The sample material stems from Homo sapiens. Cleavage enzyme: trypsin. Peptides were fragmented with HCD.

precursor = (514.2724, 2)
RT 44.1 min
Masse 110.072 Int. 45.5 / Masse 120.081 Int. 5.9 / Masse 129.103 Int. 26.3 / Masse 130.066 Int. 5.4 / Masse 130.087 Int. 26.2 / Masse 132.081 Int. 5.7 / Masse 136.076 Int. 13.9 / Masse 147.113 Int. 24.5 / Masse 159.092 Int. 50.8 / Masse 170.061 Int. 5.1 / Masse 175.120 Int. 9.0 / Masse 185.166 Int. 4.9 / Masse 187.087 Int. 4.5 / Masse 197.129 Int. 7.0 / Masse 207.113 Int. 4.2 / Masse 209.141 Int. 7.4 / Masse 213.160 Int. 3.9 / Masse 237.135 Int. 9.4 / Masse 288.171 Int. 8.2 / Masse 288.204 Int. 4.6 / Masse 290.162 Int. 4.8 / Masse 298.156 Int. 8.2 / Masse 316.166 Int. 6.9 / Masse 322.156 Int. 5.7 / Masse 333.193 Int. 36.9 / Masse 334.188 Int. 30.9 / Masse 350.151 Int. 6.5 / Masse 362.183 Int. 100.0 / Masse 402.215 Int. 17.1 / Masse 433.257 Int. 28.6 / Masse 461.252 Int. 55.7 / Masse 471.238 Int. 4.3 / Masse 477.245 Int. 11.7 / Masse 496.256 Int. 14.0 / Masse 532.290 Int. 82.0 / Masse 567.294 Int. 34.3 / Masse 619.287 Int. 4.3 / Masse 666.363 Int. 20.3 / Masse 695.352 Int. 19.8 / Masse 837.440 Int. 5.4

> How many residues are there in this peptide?
Length: 8 residues.

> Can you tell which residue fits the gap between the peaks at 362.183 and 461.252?
The peaks are 99.069 apart, matching valine (V) with residue mass 99.068.

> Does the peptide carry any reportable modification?
Yes, the peptide is modified: cyclisation to pyroglutamate on the N-terminus.

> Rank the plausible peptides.
[Gln->pyro-Glu]-QIHVAYWK
Posterior probability: 99%

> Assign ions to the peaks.
Imm-H 110.072
y1-18 129.103
y1-17 130.087
Imm-Y 136.076
y1 147.113
Imm-W 159.092
a2 197.129
b2-18 207.113
internal HV-28 209.141
internal HV 237.135
y2-17 316.166
internal YW-28 322.156
y2 333.193
a3 334.188
internal YW 350.151
b3 362.183
y6^2 402.215
a4 433.257
b4 461.252
internal HVAY 471.238
y3 496.256
b5 532.290
y4 567.294
y5 666.363
b6 695.352